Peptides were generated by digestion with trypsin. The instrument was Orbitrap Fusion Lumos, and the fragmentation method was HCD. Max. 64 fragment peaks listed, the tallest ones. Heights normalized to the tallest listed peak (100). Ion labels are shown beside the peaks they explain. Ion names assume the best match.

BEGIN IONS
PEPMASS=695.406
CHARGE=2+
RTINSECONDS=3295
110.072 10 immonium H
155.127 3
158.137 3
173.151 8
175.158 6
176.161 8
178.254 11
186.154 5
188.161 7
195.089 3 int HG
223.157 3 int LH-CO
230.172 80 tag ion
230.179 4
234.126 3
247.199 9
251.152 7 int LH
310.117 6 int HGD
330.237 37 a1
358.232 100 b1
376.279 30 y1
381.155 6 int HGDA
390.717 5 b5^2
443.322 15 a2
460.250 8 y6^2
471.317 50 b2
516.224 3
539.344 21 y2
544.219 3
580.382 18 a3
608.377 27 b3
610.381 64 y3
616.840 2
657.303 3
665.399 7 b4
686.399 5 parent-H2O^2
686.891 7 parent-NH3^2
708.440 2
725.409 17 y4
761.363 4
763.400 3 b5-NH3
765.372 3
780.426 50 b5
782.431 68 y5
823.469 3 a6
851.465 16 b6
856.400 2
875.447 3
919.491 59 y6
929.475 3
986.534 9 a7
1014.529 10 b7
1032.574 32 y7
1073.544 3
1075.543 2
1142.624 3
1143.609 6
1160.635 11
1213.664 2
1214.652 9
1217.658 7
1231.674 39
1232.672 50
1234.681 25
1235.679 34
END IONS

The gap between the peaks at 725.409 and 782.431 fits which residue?
For a gap of 57.022, the match is glycine (G), with residue mass 57.021.

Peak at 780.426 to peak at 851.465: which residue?
Between the peaks lies a gap of 71.039, matching alanine (A), for which the residue mass is 71.037.

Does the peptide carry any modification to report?
Yes. Present: a TMT 6/10/11-plex tag on the N-terminus and a TMT 6/10/11-plex tag on K8.

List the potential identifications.
1. (+229.16)-QLHGDAYK(+229.16)	99%

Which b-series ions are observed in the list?
b1, b2, b3, b4, b5, b6 and b7.

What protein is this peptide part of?
Glutamine synthetase catalytic region (Dhaf_1327, B8G265), residues 646 to 653.